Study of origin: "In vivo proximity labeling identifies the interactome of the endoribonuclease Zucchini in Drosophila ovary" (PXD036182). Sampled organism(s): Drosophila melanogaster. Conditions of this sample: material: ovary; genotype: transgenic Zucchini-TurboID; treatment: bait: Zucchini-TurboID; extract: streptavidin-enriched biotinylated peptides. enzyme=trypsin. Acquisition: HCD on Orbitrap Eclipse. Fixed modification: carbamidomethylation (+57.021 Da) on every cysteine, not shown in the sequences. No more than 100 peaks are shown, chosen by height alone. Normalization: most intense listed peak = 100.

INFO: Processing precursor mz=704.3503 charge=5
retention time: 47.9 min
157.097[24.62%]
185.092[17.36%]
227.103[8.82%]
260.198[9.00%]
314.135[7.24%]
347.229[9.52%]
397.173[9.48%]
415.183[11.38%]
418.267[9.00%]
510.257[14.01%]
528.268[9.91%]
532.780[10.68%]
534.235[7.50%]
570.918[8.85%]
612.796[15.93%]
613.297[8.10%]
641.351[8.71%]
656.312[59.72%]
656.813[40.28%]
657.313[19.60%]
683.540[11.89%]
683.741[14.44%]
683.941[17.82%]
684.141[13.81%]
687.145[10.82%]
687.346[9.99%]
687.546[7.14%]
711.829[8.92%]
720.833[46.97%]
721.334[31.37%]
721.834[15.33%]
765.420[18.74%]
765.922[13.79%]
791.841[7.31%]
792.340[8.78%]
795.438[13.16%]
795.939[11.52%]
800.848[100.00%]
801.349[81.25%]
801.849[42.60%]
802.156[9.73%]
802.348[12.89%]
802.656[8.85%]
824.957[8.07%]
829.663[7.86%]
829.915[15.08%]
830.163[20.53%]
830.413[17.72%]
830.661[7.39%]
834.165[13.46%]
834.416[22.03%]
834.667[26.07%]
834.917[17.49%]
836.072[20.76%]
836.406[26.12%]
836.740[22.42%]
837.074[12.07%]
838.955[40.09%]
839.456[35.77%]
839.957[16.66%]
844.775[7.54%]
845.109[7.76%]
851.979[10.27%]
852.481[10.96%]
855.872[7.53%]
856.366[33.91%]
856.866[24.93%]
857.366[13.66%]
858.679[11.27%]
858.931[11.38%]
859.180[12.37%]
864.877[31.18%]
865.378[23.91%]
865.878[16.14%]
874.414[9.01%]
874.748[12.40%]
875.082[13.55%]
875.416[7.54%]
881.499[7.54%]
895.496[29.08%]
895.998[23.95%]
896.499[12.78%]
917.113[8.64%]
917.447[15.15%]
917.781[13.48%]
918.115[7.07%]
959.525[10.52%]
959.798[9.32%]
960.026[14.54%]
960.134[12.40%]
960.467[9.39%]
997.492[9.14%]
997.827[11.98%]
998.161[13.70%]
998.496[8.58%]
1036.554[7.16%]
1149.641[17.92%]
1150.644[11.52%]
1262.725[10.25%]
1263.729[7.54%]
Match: SPETILQKDTRLFFLQCESCGSRCSVASIK
Estimated probability: 99%
Close rivals: none close
Formula: C149H245N43O49S3 | Calculated monoisotopic mass: 3516.7163 Da | Error: -0.3 ppm | Intensity explained: 75% | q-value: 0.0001 | Organism: Drosophila melanogaster | Order taken from the database: S1-P2, T10-F13, G21-V26, I29-K30
Annotated peaks: a2 = 157.10; b2 = 185.09; internal PE = 227.10; y2 = 260.20; b3 = 314.14; y3 = 347.23; b4-H2O = 397.17; b4 = 415.18; y4 = 418.27; b5-H2O = 510.26; b5 = 528.27; y10++ = 532.78; y14+++ = 534.24; y11++ = 612.80; y11++ isotope = 613.30; b6 = 641.35; y12++ = 656.31; y12++ isotope = 656.81; y12++ 2nd isotope = 657.31; y13-H2O++ = 711.83; y13++ = 720.83; y13++ isotope = 721.33; y13++ 2nd isotope = 721.83; b13++ = 765.42; b13++ isotope = 765.92; y14-H2O++ = 791.84; y14-NH3++ = 792.34; y14++ = 800.85; y14++ isotope = 801.35; y14++ 2nd isotope = 801.85; y14++ 3rd isotope = 802.35; y21+++ = 836.07; y21+++ isotope = 836.41; y21+++ 2nd isotope = 836.74; y21+++ 3rd isotope = 837.07; b14++ = 838.96; b14++ isotope = 839.46; b14++ 2nd isotope = 839.96; y15-H2O++ = 855.87; y15-NH3++ = 856.37; y15-NH3++ isotope = 856.87; y15-NH3++ 2nd isotope = 857.37; y15++ = 864.88; y15++ isotope = 865.38; y15++ 2nd isotope = 865.88; y22+++ = 874.41; y22+++ isotope = 874.75; y22+++ 2nd isotope = 875.08; y22+++ 3rd isotope = 875.42; b15++ = 895.50; b15++ isotope = 896.00; b15++ 2nd isotope = 896.50; y23+++ = 917.11; y23+++ isotope = 917.45; y23+++ 2nd isotope = 917.78; y23+++ 3rd isotope = 918.12; b16++ = 959.53; y24+++ = 959.80; b16++ isotope = 960.03; y24+++ isotope = 960.13; y24+++ 2nd isotope = 960.47; y25+++ = 997.49; y25+++ isotope = 997.83; y25+++ 2nd isotope = 998.16; y25+++ 3rd isotope = 998.50